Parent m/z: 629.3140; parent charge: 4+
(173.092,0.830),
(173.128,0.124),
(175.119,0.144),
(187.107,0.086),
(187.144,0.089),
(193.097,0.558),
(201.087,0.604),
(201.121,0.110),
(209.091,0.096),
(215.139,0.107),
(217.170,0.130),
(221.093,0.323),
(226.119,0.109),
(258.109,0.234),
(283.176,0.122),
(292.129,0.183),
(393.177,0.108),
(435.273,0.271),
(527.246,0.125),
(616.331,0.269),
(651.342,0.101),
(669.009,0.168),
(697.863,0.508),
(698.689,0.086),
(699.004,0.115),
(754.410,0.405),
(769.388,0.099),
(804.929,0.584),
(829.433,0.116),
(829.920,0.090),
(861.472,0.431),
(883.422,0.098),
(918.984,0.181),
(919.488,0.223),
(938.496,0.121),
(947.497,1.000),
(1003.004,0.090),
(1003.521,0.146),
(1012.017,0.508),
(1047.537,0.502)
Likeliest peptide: AEGYAEGDLTLYHRTSVTDFLR (very high, 99%)
Calculated mass: 2513.2187 Da
Precursor error: +3.3 ppm
Share of listed intensity explained: 83%
Backbone bonds with an ion: 15 of 21
Protein match: pre-rRNA 2'-O-ribose RNA methyltransferase FTSJ3 (Ftsj3, Q9DBE9)
Stretches of unproven order: A1-E2, H13-R14, T15-V17, T18-D19, F20-L21
Peak annotations:
(173.092,0.830) a2,
(173.128,0.124) unassigned,
(175.119,0.144) y1,
(187.107,0.086) int(SV),
(187.144,0.089) int(LT-CO),
(193.097,0.558) int(GY-CO),
(201.087,0.604) b2,
(201.121,0.110) unassigned,
(209.091,0.096) unassigned,
(215.139,0.107) int(LT),
(217.170,0.130) unassigned,
(221.093,0.323) int(GY),
(226.119,0.109) unassigned,
(258.109,0.234) b3,
(283.176,0.122) unassigned,
(292.129,0.183) int(GYA),
(393.177,0.108) unassigned,
(435.273,0.271) y3,
(527.246,0.125) unassigned,
(616.331,0.269) y10++,
(651.342,0.101) y5,
(669.009,0.168) unassigned,
(697.863,0.508) y11++,
(698.689,0.086) y18+++,
(699.004,0.115) unassigned,
(754.410,0.405) y12++,
(769.388,0.099) unassigned,
(804.929,0.584) y13++,
(829.433,0.116) unassigned,
(829.920,0.090) unassigned,
(861.472,0.431) y14++,
(883.422,0.098) unassigned,
(918.984,0.181) y15++,
(919.488,0.223) y15++ 13C,
(938.496,0.121) y8,
(947.497,1.000) y16++,
(1003.004,0.090) y17-H2O++,
(1003.521,0.146) unassigned,
(1012.017,0.508) y17++,
(1047.537,0.502) y18++

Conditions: This sample is of Mus musculus origin. The sample: strain: NRAS-mutated mouse melanoma cells; material: cultured melanoma cells; medium: HAM F-12 with 10% fetal bovine serum; extract: anti-ARAF immunoprecipitation, on-bead tryptic digest. Digestion of the proteins employed trypsin. For these measurements the instrument was Q Exactive HF-X and fragmentation was done by HCD.